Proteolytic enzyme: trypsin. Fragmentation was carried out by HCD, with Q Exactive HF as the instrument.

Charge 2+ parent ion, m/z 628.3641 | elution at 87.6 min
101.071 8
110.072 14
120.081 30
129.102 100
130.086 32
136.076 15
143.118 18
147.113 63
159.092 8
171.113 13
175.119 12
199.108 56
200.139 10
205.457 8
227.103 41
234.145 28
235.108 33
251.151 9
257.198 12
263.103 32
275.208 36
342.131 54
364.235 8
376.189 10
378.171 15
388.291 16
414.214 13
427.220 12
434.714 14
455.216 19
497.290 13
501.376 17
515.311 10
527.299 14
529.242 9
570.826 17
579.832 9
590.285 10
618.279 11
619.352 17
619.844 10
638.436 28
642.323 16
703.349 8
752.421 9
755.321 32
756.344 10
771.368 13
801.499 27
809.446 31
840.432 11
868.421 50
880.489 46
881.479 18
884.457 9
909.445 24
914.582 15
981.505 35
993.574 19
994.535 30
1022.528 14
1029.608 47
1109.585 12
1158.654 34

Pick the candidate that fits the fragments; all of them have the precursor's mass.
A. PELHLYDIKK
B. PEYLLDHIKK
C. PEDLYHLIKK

Answer: C

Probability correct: 90%
Peak annotations:
Imm-H	110.07
y1-18	129.10
y1-17	130.09
Imm-Y	136.08
y1	147.11
a2	199.11
b2	227.10
int HL	251.15
y2-18	257.20
y2	275.21
b3	342.13
int HLI	364.24
b6(2+)	378.17
y3	388.29
int LYH	414.21
a4	427.22
b7(2+)	434.71
b4	455.22
y4	501.38
y8(2+)	515.31
int LYHL	527.30
int DLYH	529.24
y9-18(2+)	570.83
y9(2+)	579.83
a5	590.29
b5	618.28
p-18(2+)	619.35
p-17(2+)	619.84
y5	638.44
y6	801.50
a7	840.43
b7	868.42
y7	914.58
b8	981.51
y8	1029.61
y9	1158.65